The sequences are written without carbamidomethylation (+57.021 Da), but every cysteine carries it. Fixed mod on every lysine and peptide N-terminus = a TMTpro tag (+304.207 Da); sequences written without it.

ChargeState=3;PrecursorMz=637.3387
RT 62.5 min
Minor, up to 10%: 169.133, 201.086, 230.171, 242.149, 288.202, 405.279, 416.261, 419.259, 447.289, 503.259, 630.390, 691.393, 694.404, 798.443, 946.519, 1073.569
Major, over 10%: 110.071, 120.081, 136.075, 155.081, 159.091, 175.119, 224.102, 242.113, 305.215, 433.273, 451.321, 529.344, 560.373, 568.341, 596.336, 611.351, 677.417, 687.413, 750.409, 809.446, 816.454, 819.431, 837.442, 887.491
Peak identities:
  175.119 y1
  288.202 y2
  416.261 y3
  529.344 y4
  630.390 y5
  687.413 y6
  816.454 y7
  887.491 y8
  1073.569 y9
  433.273 b1
  596.336 b2
  750.409 b4
  837.442 b5
  798.443 y7-H2O
  819.431 b5-H2O
  405.279 a1
  568.341 a2
  809.446 a5
  155.081 int(PG)
  201.086 int(AE)
  224.102 int(PGS-H2O)
  242.113 int(PGS)
  242.149 int(LQ)
  136.075 imm Y
  159.091 imm W
  305.215 cleaved tag
Leading candidate: QYPGSWAEGTLQLR, 0.99
Chemical formula: C80[13C]7H133N21[15N]2O25
Mass error: -4.0 ppm
Intensity explained: 82%
Protein: Synaptotagmin-like protein 4 (SYTL4, Q96C24)
Measured neutral mass: 1908.994 Da

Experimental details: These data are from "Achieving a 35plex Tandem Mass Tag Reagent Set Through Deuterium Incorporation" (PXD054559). The sample originates from Homo sapiens. Sample details: material: cells. Proteins were proteolysed with trypsin. Fragmentation method: HCD.